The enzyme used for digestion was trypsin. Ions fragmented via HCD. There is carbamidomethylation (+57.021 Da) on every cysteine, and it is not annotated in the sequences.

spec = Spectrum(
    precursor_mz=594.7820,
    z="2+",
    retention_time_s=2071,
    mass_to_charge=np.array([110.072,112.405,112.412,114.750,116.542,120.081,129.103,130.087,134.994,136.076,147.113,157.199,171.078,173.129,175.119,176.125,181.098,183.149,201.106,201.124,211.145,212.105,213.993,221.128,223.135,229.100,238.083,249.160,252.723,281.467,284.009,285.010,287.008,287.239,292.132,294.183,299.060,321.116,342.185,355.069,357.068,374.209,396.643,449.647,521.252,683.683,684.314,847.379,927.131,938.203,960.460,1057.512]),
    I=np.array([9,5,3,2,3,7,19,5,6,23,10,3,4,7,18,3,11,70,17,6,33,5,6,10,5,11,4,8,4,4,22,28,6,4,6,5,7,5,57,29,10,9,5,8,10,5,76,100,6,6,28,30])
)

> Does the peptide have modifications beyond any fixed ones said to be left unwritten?
No modification to report.

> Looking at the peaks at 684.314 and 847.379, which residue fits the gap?
They sit 163.065 apart, and that matches tyrosine (Y) (residue mass 163.063).

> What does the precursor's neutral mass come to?
Neutral mass = 2 × (m/z − 1.00728) = 1187.549 Da.

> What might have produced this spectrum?
  MPIYYQMSR, 0.99

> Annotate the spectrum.
175.119  y(1)+
521.252  y(4)+
684.314  y(5)+
847.379  y(6)+
960.460  y(7)+
1057.512  y(8)+
229.100  b(2)+
342.185  b(3)+
201.106  a(2)+
183.149  int PI-CO
211.145  int PI
292.132  int YQ
374.209  int PIY
136.076  Imm-Y

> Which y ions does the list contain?
y1, y4, y5, y6, y7 and y8.

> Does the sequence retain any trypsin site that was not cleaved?
It has none.